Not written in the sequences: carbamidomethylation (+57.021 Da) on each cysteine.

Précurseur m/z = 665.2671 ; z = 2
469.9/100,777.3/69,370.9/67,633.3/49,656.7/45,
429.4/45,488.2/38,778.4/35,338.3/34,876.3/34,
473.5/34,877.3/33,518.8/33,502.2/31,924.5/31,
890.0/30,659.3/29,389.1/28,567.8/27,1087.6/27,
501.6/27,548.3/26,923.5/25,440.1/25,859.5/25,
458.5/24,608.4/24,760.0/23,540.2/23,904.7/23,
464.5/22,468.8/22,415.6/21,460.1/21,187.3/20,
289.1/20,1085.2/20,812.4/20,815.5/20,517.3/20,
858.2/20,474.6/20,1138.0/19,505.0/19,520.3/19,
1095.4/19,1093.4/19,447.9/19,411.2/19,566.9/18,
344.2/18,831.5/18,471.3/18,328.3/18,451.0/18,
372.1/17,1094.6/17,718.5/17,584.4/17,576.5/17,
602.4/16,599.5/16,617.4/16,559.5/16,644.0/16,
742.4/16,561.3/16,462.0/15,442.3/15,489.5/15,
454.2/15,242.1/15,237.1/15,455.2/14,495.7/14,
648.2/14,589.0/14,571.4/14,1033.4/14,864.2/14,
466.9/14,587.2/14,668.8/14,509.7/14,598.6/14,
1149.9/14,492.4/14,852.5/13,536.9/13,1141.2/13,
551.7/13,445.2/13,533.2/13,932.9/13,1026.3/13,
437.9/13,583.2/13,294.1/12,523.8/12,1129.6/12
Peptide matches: {"QMEVCEVCGAF": 0.99}
Mods: only the fixed ones | Theoretical neutral mass: 1328.5199 Da | Mass error: -0.2 ppm | Cleavages seen: 7 of 10 | From protein: Luc7-like protein 3 (LUC7L3, O95232) | Protein's organism: Homo sapiens
Labelled peaks: y2 = 237.1, y3 = 294.1, y4 = 454.2, b3 = 389.1, b4 = 488.2, b5 = 648.2, b6 = 777.3, b7 = 876.3, b9 = 1093.4, b2-18 = 242.1, b3-18 = 370.9, b7-18 = 858.2, a4 = 460.1, b6 iso1 = 778.4

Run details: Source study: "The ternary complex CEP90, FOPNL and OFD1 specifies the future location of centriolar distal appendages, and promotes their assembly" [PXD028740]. The sample analysed here came from Homo sapiens. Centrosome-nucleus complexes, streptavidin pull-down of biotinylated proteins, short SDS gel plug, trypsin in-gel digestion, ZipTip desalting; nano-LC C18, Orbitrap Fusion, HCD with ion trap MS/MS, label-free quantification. Sample conditions: strain: HEK293 Flp-In T-REx; material: centrosome-nucleus complexes; extract: streptavidin pull-down (BioID). Proteins were subjected to digestion with trypsin. Which instrument and fragmentation? Orbitrap Fusion and CID. MS2 resolution: low (0.5 m/z tolerance).